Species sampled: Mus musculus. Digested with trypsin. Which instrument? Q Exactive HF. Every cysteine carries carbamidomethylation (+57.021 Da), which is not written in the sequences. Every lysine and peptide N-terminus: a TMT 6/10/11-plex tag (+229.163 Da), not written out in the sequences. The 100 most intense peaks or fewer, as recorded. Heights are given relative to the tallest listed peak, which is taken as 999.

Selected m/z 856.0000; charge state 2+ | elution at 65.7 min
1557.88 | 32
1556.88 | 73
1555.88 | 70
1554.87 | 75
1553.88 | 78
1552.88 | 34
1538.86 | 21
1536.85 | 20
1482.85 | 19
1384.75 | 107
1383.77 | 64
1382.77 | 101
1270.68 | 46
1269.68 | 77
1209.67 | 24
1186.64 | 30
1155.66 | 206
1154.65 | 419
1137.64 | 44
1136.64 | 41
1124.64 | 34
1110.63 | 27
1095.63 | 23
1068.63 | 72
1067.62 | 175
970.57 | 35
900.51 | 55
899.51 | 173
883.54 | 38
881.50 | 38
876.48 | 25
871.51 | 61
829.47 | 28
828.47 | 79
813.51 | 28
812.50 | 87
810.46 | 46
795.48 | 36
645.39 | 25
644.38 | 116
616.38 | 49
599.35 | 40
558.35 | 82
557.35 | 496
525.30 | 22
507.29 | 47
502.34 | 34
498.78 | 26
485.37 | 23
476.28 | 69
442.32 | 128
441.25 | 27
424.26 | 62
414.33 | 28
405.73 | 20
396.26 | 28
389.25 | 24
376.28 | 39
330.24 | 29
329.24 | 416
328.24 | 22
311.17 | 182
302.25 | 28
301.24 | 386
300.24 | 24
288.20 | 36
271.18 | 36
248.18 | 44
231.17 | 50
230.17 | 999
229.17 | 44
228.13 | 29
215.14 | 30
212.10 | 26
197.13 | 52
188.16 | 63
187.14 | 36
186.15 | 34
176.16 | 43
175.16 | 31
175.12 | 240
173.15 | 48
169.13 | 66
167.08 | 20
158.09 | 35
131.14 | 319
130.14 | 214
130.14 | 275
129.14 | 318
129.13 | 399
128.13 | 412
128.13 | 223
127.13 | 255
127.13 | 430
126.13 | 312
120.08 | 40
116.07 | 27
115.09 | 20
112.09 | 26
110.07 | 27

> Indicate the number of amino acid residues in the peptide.
It contains 14 residues.

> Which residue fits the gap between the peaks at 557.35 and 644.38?
The spacing comes out at 87.03. That corresponds to serine (S), residue mass 87.03.

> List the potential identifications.
VLDSPSAPVNLTIR (confidence 90%)

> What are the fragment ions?
230.17 tag ion; 557.35 b3; 127.13 reporter ion; 1154.65 y11; 329.24 b1; 128.13 reporter ion; 129.13 reporter ion; 301.24 a1; 131.14 reporter ion; 129.14 reporter ion; 126.13 reporter ion; 130.14 reporter ion; 127.13 reporter ion; 175.12 y1; 128.13 reporter ion; 130.14 reporter ion; 1155.66 y11 isotope; 311.17 int. PVN; 1067.62 y10; 899.51 b7; 442.32 b2; 644.38 b4; 1382.77 y13; 812.50 y7; 558.35 b3 isotope; 828.47 b6; 1269.68 y12; 1068.63 y10 isotope; 169.13 int. PV-CO; 1383.77 y13 isotope; 424.26 int. PVNL; 871.51 a7; 900.51 b7 isotope; 197.13 int. PV; 231.17 tag ion isotope; 616.38 y5; 1270.68 y12 isotope; 810.46 b6-H2O; 1137.64 y11-NH3; 1136.64 y11-H2O; 599.35 y5-NH3; 881.50 b7-H2O; 883.54 y8; 271.18 y2-NH3; 187.14 int. LT-CO; 795.48 y7-NH3; 288.20 y2; 970.57 y9; 158.09 y1-NH3; 502.34 y4; 215.14 int. LT; 330.24 b1 isotope; 228.13 int. NL; 302.25 a1 isotope; 829.47 b6 isotope; 813.51 y7 isotope; 414.33 a2; 112.09 R-NH3 immonium; 645.39 b4 isotope; 1209.67 b10; 389.25 y3; 1095.63 b9; 525.30 y10-H2O 2+

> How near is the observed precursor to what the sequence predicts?
Calculated m/z: 856.0012; error: -1.4 ppm.

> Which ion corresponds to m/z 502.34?
It is y4 at m/z 502.34: the last 4 residues (LTIR), charge 1+.